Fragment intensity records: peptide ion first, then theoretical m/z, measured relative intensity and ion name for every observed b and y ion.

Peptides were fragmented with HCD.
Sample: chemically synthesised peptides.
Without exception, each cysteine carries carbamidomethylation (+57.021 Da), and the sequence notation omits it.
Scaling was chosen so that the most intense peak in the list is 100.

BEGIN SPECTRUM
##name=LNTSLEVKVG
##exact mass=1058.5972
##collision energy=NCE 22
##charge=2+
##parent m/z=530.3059
175.108:32(y2)  228.134:100(b2)  303.203:44(y3)
329.182:32(b3)  402.271:23(y4)  416.214:10(b4)
416.742:10(y8^2)  443.256:13(b8^2)  473.764:6(y9^2)
492.790:38(b9^2)  529.298:9(b5)  531.314:36(y5)
644.398:28(y6)  658.341:7(b6)  731.430:34(y7)
757.409:16(b7)  832.477:67(y8)  885.504:13(b8)
946.520:13(y9)
END SPECTRUM

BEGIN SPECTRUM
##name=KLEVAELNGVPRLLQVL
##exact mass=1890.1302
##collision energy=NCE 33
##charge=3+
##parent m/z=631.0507
132.102:61(y1)  231.170:44(y2)  242.186:8(b2)
335.692:2(b6^2)  359.229:2(y3)  371.229:13(b3)
392.234:2(b7^2)  419.779:3(y7^2)  449.256:4(b8^2)
470.297:16(b4)  477.766:25(b9^2)  527.301:2(b10^2)
541.334:13(b5)  653.878:6(b12^2)  670.377:31(b6)
710.420:11(b13^2)  711.427:2(y13^2)  766.962:24(b14^2)
783.461:19(b7)  830.991:56(b15^2)  838.551:100(y7)
880.525:10(b16^2)  897.504:4(b8)  954.525:33(b9)
994.641:4(y9)  1053.594:5(b10)  1108.684:2(y10)
END SPECTRUM

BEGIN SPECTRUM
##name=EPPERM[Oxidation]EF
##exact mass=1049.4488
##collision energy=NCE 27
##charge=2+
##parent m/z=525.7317
166.086:29(y1)  227.103:17(b2)  295.129:2(y2)
412.684:64(y6^2)  442.164:4(y3)  461.210:16(y7^2)
598.265:22(y4)  727.308:13(y5)  824.361:100(y6)
885.377:2(b7)
END SPECTRUM

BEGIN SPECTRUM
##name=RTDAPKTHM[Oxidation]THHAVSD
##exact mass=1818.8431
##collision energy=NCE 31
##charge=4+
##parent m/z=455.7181
134.045:40(y1)  221.077:69(y2)  303.163:3(b8^3)
373.183:37(b3)  385.711:4(b7^2)  431.544:8(b11^3)
444.220:15(b4)  454.241:24(b8^2)  477.230:94(b12^3)
500.909:100(b13^3)  533.932:23(b14^3)  562.943:13(b15^3)
578.282:4(b10^2)  640.296:4(y11^2)  646.812:62(b11^2)
669.368:9(b6)  715.341:9(b12^2)  750.860:4(b13^2)
END SPECTRUM

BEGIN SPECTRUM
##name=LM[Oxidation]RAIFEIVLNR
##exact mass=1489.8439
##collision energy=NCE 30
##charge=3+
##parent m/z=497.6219
175.119:12(y1)  244.636:5(b4^2)  251.161:5(y4^2)
289.162:17(y2)  301.178:3(b5^2)  307.703:1(y5^2)
374.712:4(b6^2)  402.246:77(y3)  417.228:3(b3)
439.234:14(b7^2)  488.265:10(b4)  495.776:1(b8^2)
501.314:100(y4)  601.349:32(b5)  614.398:52(y5)
615.870:2(y10^2)  689.387:5(y11^2)  743.441:29(y6)
748.417:17(b6)  877.460:58(b7)  890.509:9(y7)
990.544:15(b8)
END SPECTRUM

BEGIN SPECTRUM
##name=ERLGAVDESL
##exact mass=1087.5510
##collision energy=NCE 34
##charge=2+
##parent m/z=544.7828
132.102:41(y1)  219.134:50(y2)  286.151:6(b2)
348.177:2(y3)  371.198:2(b7^2)  399.235:2(b3)
456.257:3(b4)  479.235:2(b9^2)  527.294:25(b5)
626.362:35(b6)  741.389:100(b7)  870.432:70(b8)
957.464:29(b9)
END SPECTRUM